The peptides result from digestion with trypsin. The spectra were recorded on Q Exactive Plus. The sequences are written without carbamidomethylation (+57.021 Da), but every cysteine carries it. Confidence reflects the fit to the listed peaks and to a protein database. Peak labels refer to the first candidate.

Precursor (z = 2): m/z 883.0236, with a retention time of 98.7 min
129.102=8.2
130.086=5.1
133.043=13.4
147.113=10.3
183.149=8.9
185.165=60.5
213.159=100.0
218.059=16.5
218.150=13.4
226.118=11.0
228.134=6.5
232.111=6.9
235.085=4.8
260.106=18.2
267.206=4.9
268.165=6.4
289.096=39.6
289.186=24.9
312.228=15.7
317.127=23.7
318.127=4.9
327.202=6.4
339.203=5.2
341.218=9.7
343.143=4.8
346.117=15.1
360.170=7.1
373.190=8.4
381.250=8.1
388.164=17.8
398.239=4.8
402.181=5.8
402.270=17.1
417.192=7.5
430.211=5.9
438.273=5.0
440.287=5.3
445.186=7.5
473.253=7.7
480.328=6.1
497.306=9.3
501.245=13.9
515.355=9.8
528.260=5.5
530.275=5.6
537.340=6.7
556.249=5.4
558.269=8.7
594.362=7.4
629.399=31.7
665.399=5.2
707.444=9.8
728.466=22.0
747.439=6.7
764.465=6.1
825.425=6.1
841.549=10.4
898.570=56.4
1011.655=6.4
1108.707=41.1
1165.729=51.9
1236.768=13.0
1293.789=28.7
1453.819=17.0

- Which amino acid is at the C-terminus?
  The residue is lysine (K).

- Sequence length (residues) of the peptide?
  Number of residues: 18.

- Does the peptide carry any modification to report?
  Negative.

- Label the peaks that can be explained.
  147.113: y1
218.150: y2
289.186: y3
402.270: y4
515.355: y5
629.399: y6
728.466: y7
841.549: y8
898.570: y9
1011.655: y10
1108.707: y11
1165.729: y12
1236.768: y13
1293.789: y14
1453.819: y15
213.159: b2
312.228: b3
129.102: y1-H2O
130.086: y1-NH3
185.165: a2
218.059: internal CG
226.118: internal AGP
228.134: internal NL
232.111: internal VC-CO
260.106: internal VC
268.165: internal GPI
289.096: internal CGA
317.127: internal VCG
327.202: internal LVN
339.203: internal AGPI
341.218: internal NLL
346.117: internal CGAG
373.190: internal LVC
381.250: internal PIGL
388.164: internal VCGA
430.211: internal LVCG
440.287: internal LVNL
594.362: internal PIGLVN
133.043: immonium C(cam)

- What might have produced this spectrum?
  VLVCGAGPIGLVNLLAAK
Assignment confidence: firm, 99%

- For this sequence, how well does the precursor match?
  Against the calculated m/z of 883.0239, the error is -0.3 ppm.

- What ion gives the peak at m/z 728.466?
  That's y7 at m/z 728.466, in other words the last 7 residues (VNLLAAK), charge 1+.

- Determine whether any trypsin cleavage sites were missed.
  None were missed.

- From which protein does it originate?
  Sorbitol dehydrogenase (SORD, P07846), residues 173 to 190 (shared; other genes: 1).